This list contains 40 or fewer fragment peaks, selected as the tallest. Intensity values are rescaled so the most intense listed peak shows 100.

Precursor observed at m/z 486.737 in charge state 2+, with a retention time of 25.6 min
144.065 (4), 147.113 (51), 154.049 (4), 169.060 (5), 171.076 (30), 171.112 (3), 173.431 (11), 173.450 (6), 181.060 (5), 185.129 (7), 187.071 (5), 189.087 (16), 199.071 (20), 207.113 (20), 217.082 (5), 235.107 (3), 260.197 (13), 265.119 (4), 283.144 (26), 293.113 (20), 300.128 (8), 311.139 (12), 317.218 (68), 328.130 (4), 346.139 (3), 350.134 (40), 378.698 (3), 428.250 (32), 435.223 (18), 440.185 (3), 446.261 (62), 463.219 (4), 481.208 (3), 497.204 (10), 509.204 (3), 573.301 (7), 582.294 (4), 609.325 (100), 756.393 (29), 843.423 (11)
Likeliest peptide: ESFYEGIK (confidence 99%)
Calculated monoisotopic mass: 971.4600 Da
Matched intensity: 84%
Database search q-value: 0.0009
Protein: Methionine aminopeptidase (map1, Q18CI4)
Protein positions: 128-135
Interpreted peaks:
147.113 → y1
260.197 → y2
317.218 → y3
446.261 → y4
609.325 → y5
756.393 → y6
378.698 → y6++
843.423 → y7
217.082 → b2
428.250 → y4-H2O
199.071 → b2-H2O
346.139 → b3-H2O
509.204 → b4-H2O
189.087 → a2
169.060 → internal-EG-H2O
171.112 → internal-GI
187.071 → internal-EG
207.113 → internal-SF-CO
235.107 → internal-SF
265.119 → internal-YE-CO
283.144 → internal-FY-CO
293.113 → internal-YE
311.139 → internal-FY
350.134 → internal-YEG
440.185 → internal-FYE
463.219 → internal-YEGI
497.204 → internal-FYEG

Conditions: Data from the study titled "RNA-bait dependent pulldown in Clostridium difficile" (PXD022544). This one is from Clostridioides difficile 630. RNA-binding proteins of Clostridium difficile strain 630 were captured from cell lysate with biotinylated bait RNAs on streptavidin beads and identified by mass spectrometry. Bait RNAs coupled to adaptor-biotin streptavidin Dynabeads M-270; lysate applied, washed, eluted with LDS sample buffer; LC-MS/MS on Orbitrap Fusion. Sample conditions: strain: 630; material: cell lysate; extract: RNA-bait pull-down eluate (streptavidin beads). Protein digestion was performed with trypsin. Instrument: Orbitrap Fusion; fragmentation: HCD.